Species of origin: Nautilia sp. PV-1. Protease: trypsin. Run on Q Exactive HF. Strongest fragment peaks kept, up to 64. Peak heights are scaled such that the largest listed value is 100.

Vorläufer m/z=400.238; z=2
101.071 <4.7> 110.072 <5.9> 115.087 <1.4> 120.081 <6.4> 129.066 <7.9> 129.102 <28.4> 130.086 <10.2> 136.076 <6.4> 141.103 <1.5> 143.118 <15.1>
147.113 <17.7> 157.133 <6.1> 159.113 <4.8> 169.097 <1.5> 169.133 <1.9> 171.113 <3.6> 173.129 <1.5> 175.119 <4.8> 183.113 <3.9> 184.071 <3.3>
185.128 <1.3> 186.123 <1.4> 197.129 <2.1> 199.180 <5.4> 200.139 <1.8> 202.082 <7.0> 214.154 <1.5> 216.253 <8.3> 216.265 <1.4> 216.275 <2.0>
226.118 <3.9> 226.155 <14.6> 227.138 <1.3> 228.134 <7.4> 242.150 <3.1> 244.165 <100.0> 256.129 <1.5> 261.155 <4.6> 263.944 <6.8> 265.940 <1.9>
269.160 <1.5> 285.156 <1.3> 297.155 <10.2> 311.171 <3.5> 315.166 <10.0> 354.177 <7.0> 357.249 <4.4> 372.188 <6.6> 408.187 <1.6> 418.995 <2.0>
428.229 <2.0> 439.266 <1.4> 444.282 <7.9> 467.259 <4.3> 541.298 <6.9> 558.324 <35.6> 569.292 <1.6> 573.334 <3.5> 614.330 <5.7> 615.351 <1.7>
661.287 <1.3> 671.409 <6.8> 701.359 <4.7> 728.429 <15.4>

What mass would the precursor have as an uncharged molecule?
Take the m/z, subtract 1.00728, multiply what remains by 2, and you get 798.461 Da.

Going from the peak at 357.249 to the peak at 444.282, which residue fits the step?
Here the gap is 87.033, a match for serine (S) with its residue mass of 87.032.

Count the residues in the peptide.
Peptide length = 8 residues.

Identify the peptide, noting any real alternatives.
1. AGINSIPK, very strong

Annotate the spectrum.
101.071 = a2 | 129.066 = b2 | 129.102 = y1-18 | 130.086 = y1-17 | 143.118 = int. GI-28 | 147.113 = y1 | 171.113 = int. GI | 184.071 = int. NS-18 | 200.139 = int. IN-28 | 202.082 = int. NS | 214.154 = a3 | 226.155 = y2-18 | 227.138 = y2-17 | 228.134 = int. IN | 242.150 = b3 | 244.165 = y2 | 285.156 = int. GIN | 297.155 = int. INS-18 | 315.166 = int. INS | 357.249 = y3 | 372.188 = int. GINS | 444.282 = y4 | 541.298 = y5-17 | 558.324 = y5 | 671.409 = y6 | 728.429 = y7

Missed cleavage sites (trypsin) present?
Missed sites: 0.

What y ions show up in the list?
y1, y2, y3, y4, y5, y6 and y7.